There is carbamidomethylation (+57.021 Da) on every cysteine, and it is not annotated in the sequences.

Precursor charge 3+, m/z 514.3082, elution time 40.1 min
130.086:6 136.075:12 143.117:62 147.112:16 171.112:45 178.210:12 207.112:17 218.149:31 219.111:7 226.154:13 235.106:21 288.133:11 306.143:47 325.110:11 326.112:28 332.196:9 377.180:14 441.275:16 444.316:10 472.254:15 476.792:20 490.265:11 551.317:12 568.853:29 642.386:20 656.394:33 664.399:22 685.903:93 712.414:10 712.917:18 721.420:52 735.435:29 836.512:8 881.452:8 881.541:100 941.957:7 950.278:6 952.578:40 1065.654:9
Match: VASFALAPKPDLIAK - very strong, 99%
Modified residues: none
Elemental formula: C73H121N17O19
Calculated monoisotopic mass: 1539.9025 Da
Precursor mass error: +0.2 ppm
Share of listed intensity explained: 82%
Cleavages seen: 11 of 14
Source protein: Oxidoreductase, 2-nitropropane dioxygenase family protein (MSMEG_6004, A0R4Z2)
Protein positions: 94-108
Protein's organism: Mycolicibacterium smegmatis
Residues the ladder does not order: P8-K9, P10-D11
Assigned peaks: 130.086 is y1-NH3 | 143.117 is a2 | 147.112 is y1 | 171.112 is b2 | 207.112 is int. SF-CO | 218.149 is y2 | 219.111 is int. FA | 226.154 is int. PK | 235.106 is int. SF | 288.133 is int. ASF-H2O | 306.143 is int. ASF | 332.196 is int. FAL | 377.180 is int. ASFA | 441.275 is y8++ | 444.316 is y4 | 476.792 is y9++ | 551.317 is int. PKPDL | 568.853 is y11++ | 642.386 is y12++ | 656.394 is y6 | 664.399 is int. PKPDLI | 685.903 is y13++ | 712.414 is y14-H2O++ | 721.420 is y14++ | 881.541 is y8 | 952.578 is y9 | 1065.654 is y10

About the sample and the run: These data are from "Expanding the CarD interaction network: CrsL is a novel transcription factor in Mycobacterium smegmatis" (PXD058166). Sample origin: Mycolicibacterium smegmatis. The proteins had been digested by trypsin. Instrument: Orbitrap Fusion Lumos (fragmentation by HCD).